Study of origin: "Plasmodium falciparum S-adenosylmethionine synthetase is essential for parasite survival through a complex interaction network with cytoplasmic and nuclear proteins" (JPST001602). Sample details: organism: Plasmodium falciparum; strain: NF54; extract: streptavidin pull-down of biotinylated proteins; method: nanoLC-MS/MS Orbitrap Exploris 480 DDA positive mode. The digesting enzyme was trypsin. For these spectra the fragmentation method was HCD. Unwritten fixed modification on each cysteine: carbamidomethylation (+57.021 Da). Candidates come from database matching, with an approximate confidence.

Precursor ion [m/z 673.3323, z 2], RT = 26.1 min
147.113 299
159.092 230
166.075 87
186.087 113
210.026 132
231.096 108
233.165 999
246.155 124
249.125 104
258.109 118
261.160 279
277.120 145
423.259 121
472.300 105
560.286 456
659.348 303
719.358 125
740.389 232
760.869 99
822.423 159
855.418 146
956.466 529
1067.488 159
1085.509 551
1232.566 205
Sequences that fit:
* IFETDSTEYIK: 99%
PTMs: none | Calculated monoisotopic mass: 1344.6449 Da | Error: +3.8 ppm | Measured neutral mass: 1344.650 Da | Stretches of unproven order: S6-E8, Y9-I10
What each peak is: 147.113 y1, 423.259 y3, 740.389 y6, 855.418 y7, 956.466 y8, 1085.509 y9, 1232.566 y10, 261.160 b2, 1067.488 y9-H2O, 233.165 a2, 231.096 internal-ET, 249.125 internal-FE-CO, 277.120 internal-FE